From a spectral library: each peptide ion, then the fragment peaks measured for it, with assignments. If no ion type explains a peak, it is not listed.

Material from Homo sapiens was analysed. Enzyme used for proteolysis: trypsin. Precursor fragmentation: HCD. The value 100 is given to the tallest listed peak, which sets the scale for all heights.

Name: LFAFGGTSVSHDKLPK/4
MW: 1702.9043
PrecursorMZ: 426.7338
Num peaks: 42
110.072 3 imm H
120.081 100 imm F
129.102 10 y1-H2O
130.086 2 y1-NH3
147.113 6 y1
159.113 10 internal SV-CO
187.108 3 internal SV
191.118 38 internal FA-CO
205.097 2 internal FG
219.113 14 internal FA
225.098 5 internal SH
226.156 12 y2-H2O
233.165 28 a2
244.166 42 y2
261.160 14 b2
276.134 2 internal AFG
332.197 7 b3
340.125 4 internal SHD
357.250 5 y3
366.179 4 internal FAF
369.219 4 y6²⁺
403.729 2 y7-H2O²⁺
412.735 16 y7²⁺
462.269 8 y8²⁺
468.221 5 internal SHDK
485.346 6 y4
494.276 3 internal HDKL
496.780 3 y9-H2O²⁺
505.786 18 y9²⁺
547.305 4 y10-H2O²⁺
556.310 3 y10²⁺
575.815 6 y11-H2O²⁺
584.819 3 y11²⁺
600.371 5 y5
604.326 36 y12-H2O²⁺
613.331 8 y12²⁺
677.860 18 y13-H2O²⁺
686.862 2 y13²⁺
713.379 5 y14-H2O²⁺
737.436 4 y6
824.463 12 y7
923.538 2 y8
Certainty: confident, 99%